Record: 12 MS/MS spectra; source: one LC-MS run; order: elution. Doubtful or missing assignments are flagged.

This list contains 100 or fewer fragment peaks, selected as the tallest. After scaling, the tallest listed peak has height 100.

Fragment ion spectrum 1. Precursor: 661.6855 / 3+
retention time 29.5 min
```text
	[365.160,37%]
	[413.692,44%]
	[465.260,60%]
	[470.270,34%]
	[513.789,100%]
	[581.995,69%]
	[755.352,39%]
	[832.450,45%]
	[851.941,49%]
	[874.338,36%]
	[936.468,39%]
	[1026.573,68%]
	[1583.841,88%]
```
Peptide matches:
- ALPPPENHTPPPPPAPEPK: about even
Identified fragments: {"465.260": "y9^2+", "470.270": "y4", "513.789": "y10^2+", "832.450": "y8", "1026.573": "y10"}

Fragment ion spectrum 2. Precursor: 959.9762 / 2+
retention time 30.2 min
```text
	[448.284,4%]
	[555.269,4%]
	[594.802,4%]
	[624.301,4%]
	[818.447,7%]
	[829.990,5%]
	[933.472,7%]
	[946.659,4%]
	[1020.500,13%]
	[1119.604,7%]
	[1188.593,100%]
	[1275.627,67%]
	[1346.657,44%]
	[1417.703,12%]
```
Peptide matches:
- AELSTAASPASN(deam)GNQATTVK: highly likely
Identified fragments: {"448.284": "y4", "594.802": "y12^2+", "818.447": "y8", "933.472": "y9", "1020.500": "y10", "1188.593": "y12", "1275.627": "y13", "1346.657": "y14", "1417.703": "y15"}

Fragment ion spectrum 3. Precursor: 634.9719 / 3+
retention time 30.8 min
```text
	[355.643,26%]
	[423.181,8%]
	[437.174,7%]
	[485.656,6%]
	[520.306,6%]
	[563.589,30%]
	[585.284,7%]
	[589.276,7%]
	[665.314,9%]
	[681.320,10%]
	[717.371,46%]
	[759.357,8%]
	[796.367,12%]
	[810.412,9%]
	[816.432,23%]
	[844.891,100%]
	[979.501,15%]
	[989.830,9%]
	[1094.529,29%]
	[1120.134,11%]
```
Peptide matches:
- ITPGTDSHDYVNSNLNR: highly likely
Identified fragments: {"585.284": "b6", "717.371": "y6", "796.367": "y14^2+", "816.432": "y7", "844.891": "y15^2+", "979.501": "y8", "1094.529": "y9"}

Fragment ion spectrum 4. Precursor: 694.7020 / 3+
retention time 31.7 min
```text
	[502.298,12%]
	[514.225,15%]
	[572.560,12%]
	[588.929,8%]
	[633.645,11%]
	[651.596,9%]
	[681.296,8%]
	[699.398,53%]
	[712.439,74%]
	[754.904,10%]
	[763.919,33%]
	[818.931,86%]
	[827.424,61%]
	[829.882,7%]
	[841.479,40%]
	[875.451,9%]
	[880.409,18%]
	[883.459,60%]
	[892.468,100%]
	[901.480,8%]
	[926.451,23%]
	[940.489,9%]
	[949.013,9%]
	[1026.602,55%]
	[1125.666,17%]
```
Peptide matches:
- ANIEQEGNTVK(cam)EPIQNIK: more likely than not
Identified fragments: {"502.298": "y4", "699.398": "y12^2+", "712.439": "y6", "754.904": "y13-H2O^2+", "763.919": "y13^2+", "818.931": "y14-H2O^2+", "841.479": "y7", "883.459": "y15-H2O^2+", "892.468": "y15^2+", "940.489": "y16-NH3^2+", "949.013": "y16^2+", "1026.602": "y8", "1125.666": "y9"}

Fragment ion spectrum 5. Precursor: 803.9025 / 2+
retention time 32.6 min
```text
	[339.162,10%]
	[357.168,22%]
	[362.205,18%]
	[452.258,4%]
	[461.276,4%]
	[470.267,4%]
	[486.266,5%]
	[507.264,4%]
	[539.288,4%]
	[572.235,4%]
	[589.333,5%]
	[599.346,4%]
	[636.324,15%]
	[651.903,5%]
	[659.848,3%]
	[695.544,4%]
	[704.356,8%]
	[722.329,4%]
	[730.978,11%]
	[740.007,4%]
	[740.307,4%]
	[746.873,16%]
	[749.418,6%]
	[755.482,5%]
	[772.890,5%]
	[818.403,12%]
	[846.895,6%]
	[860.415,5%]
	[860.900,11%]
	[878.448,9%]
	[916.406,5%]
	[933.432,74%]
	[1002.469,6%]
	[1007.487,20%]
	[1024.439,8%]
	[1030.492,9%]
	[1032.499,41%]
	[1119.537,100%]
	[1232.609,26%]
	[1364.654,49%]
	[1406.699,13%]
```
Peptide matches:
- SISSLSVN(deam)NDQVSQK: highly likely
Identified fragments: {"362.205": "y3", "461.276": "y4", "470.267": "b5-H2O", "589.333": "y5", "704.356": "y6", "818.403": "y7", "916.406": "y8-NH3", "933.432": "y8", "1032.499": "y9", "1119.537": "y10", "1232.609": "y11", "1406.699": "y13"}

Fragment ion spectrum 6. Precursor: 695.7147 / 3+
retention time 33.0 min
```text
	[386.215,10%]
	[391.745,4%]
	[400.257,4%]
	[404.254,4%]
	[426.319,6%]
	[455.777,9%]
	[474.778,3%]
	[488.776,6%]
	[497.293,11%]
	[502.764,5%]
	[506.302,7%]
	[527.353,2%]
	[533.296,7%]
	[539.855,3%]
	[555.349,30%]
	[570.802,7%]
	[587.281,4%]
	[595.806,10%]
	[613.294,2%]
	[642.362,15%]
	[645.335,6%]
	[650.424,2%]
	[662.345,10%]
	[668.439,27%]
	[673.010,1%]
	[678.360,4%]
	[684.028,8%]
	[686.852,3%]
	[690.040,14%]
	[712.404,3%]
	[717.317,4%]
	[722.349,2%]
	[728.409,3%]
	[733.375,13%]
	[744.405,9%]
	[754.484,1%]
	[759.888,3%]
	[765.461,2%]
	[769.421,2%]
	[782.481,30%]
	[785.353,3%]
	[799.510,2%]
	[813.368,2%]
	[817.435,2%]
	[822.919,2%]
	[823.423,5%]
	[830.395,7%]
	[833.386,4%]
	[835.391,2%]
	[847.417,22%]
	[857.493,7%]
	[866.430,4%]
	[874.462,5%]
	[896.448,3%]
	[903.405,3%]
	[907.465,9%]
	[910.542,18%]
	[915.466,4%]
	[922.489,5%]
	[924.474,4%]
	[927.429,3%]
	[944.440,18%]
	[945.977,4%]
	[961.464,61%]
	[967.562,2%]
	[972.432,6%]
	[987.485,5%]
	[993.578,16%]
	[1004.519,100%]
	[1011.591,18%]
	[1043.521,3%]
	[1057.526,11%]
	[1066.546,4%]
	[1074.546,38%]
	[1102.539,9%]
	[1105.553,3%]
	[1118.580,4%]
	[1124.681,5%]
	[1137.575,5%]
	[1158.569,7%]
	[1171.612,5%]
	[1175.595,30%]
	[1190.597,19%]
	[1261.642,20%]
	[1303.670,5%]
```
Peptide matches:
- KLVAE(me)LNQTLNNAEEEKK: about even
- K(me)LVAELNQTLNNAEEEKK: about even
Positional isomers that this scan does not fully resolve.
Identified fragments for the first candidate: {"391.745": "b7^2+", "404.254": "y3", "455.777": "b8^2+", "497.293": "b9-H2O^2+", "506.302": "b9^2+", "533.296": "y4", "555.349": "b5", "650.424": "b6-H2O", "662.345": "y5", "668.439": "b6", "690.040": "precursor-NH3^3+", "712.404": "b13^2+", "733.375": "y6", "754.484": "a7", "765.461": "b7-NH3", "782.481": "b7", "830.395": "y7-NH3", "847.417": "y7", "910.542": "b8", "922.489": "y16^2+", "944.440": "y8-NH3", "961.464": "y8", "993.578": "b9-H2O", "1011.591": "b9", "1057.526": "y9-NH3", "1074.546": "y9", "1124.681": "b10", "1158.569": "y10-NH3", "1175.595": "y10", "1303.670": "y11"}

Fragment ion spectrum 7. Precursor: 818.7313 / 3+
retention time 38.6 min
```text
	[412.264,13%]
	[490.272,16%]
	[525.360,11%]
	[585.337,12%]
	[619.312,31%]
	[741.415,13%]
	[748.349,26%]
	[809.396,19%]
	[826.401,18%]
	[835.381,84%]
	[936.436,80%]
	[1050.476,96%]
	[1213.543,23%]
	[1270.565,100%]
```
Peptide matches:
- LQVALESLEAEGYNTSEESEVR as its M+1 isotope: highly likely
Identified fragments: {"412.264": "b4", "490.272": "y4", "619.312": "y5", "741.415": "b7", "748.349": "y6", "835.381": "y7", "936.436": "y8", "1050.476": "y9", "1213.543": "y10", "1270.565": "y11"}

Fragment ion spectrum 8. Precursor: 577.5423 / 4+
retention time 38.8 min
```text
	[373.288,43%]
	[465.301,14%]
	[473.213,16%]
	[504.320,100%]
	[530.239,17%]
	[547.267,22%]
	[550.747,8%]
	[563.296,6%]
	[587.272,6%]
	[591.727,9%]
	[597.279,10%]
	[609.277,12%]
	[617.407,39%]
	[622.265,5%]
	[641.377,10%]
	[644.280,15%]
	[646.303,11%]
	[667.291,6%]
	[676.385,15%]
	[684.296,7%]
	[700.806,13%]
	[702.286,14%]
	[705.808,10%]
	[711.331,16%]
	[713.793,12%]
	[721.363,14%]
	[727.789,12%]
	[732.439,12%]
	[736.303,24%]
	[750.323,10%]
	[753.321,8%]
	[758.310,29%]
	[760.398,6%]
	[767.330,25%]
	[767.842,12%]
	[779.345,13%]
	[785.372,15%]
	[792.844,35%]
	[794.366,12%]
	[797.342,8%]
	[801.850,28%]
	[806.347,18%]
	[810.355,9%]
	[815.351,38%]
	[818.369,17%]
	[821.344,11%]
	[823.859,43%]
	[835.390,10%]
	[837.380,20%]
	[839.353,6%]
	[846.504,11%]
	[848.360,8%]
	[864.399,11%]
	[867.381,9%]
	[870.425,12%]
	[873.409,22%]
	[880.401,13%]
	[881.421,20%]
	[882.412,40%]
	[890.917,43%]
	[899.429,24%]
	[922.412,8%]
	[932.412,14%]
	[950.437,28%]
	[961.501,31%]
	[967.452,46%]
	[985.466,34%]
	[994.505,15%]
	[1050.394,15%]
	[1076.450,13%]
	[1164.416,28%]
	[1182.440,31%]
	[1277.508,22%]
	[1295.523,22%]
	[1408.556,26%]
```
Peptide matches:
- IITHPNFNGNTLDNDIMLIK, carrying an aluminium ion in place of three protons (+23.958 Da) at an undetermined site: about even
Identified fragments: {"373.288": "y3", "473.213": "int. PNFN", "504.320": "y4", "530.239": "int. PNFNG", "617.407": "y5", "644.280": "int. PNFNGN", "676.385": "b6", "864.399": "y15-H2O^2+", "870.425": "y7", "873.409": "y15^2+", "967.452": "y8-H2O", "985.466": "y8", "994.505": "b9"}

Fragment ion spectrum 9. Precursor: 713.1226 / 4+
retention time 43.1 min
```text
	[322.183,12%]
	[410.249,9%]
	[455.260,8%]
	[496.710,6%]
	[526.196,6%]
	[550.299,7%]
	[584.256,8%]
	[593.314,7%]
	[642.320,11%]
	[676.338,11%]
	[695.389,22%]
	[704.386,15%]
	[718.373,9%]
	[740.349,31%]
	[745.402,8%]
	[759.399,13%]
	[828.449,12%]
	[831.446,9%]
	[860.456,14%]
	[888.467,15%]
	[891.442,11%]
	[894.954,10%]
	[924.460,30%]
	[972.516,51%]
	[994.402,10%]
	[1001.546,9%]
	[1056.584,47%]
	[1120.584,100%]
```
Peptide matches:
- TTGLTDAVQTGTGQLNGIPVALGVM(ox)DFR as its M+1 isotope: about even
Identified fragments: {"322.183": "y2", "584.256": "y4", "642.320": "b7-H2O", "740.349": "y6", "759.399": "b8", "924.460": "y8", "972.516": "y19-H2O^2+", "1056.584": "y10-CH4SO", "1120.584": "y10"}

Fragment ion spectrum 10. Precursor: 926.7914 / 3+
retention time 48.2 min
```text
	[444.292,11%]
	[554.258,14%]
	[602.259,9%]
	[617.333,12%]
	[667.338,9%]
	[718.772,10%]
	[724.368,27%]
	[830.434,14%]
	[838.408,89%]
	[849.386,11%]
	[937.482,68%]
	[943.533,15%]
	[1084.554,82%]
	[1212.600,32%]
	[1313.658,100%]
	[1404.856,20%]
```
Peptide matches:
- LLSSSFPNM(ox)TAAEVTQFVNGLYESR as its M+1 isotope: more likely than not
- LLSSSFP(ox)NMTAAEVTQFVNGLYESR as its M+1 isotope: less likely
Positional isomers that this scan does not fully resolve.
Identified fragments for the first candidate: {"554.258": "y4", "602.259": "int. PNM(ox)TAA", "617.333": "b6-H2O", "667.338": "y5", "724.368": "y6", "838.408": "y7", "937.482": "y8", "1084.554": "y9", "1212.600": "y10", "1313.658": "y11"}

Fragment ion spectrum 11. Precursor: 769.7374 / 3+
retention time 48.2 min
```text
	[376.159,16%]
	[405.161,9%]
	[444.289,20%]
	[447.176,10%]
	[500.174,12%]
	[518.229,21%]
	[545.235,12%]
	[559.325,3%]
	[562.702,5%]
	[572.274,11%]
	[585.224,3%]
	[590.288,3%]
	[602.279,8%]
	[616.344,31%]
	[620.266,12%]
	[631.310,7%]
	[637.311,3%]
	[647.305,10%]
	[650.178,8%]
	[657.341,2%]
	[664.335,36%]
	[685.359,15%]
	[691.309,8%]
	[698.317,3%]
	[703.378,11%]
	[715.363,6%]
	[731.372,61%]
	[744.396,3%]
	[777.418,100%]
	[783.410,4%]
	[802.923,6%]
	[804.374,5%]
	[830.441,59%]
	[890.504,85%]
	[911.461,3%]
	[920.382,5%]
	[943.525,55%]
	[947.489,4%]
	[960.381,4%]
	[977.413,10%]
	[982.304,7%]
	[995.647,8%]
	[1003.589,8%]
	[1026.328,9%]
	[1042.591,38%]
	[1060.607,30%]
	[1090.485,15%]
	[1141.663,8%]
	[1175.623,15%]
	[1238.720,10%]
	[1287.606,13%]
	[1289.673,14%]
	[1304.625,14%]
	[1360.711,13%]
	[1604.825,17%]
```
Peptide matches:
- LTIPDYPFANDGLILW(diox)DAIK: less likely
Identified fragments: {"518.229": "int. LW(diox)DA", "545.235": "int. PFAND", "647.305": "y5-NH3", "664.335": "y5", "685.359": "b6-H2O", "691.309": "int. PDYPFA", "703.378": "b6", "777.418": "y6", "802.923": "y14^2+", "890.504": "y7", "947.489": "b8", "1003.589": "y8", "1042.591": "y9-H2O", "1060.607": "y9", "1175.623": "y10", "1287.606": "b12-NH3", "1289.673": "y11", "1304.625": "b12", "1360.711": "y12", "1604.825": "y14"}

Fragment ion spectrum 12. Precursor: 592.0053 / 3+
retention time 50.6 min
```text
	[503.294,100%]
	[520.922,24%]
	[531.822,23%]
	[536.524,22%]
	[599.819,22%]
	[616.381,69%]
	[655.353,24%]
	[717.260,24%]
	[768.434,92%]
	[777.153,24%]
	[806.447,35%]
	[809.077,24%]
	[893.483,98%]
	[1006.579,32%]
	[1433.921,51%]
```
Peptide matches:
- SPPLPYLLSW(kyn)LLQSR: about even
Identified fragments: {"503.294": "y4", "616.381": "y5", "655.353": "b6", "768.434": "b7", "806.447": "y6", "893.483": "y7", "1006.579": "y8"}

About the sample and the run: Species: Arabidopsis thaliana. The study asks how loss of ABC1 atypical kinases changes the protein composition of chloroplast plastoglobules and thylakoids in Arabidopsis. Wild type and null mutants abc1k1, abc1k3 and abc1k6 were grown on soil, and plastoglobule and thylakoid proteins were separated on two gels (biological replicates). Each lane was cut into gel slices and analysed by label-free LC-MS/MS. Sample details: strain: Col-0; time: 2.5 weeks growth; medium: soil, 16 hour photoperiod. The peptides result from digestion with trypsin. Analysis was carried out on Q Exactive.